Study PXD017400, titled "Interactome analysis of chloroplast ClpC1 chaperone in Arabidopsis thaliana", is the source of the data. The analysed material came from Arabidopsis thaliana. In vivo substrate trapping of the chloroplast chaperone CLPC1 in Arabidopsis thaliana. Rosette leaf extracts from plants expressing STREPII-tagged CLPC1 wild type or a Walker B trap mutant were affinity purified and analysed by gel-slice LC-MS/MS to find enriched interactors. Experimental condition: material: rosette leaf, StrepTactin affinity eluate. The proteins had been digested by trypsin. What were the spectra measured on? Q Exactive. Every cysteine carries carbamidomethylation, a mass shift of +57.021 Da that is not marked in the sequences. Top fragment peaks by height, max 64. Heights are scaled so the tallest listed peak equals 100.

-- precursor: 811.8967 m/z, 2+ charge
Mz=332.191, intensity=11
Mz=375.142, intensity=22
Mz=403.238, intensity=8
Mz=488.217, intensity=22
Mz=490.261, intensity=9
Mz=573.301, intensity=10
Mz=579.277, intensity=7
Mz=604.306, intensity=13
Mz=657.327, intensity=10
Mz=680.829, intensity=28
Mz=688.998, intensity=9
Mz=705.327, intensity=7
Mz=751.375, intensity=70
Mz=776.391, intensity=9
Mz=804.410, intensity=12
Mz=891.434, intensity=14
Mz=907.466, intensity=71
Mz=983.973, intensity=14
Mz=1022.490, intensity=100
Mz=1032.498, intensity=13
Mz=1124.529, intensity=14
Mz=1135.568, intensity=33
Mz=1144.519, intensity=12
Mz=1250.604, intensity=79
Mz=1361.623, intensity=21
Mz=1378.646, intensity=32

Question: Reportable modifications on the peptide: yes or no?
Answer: No, none.

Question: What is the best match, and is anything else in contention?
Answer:
  IMQDIDGVFNSANAK, probability 99%

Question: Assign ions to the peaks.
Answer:
* 1022.490 = y10
* 1250.604 = y12
* 907.466 = y9
* 751.375 = y7
* 1135.568 = y11
* 1378.646 = y13
* 680.829 = y13-H2O^2+
* 488.217 = b4
* 1361.623 = y13-NH3
* 604.306 = y6
* 332.191 = y3
* 490.261 = y5

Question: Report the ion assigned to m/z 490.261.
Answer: The peak at m/z 490.261 is the ion y5, which here means the last 5 residues (SANAK), charge 1+.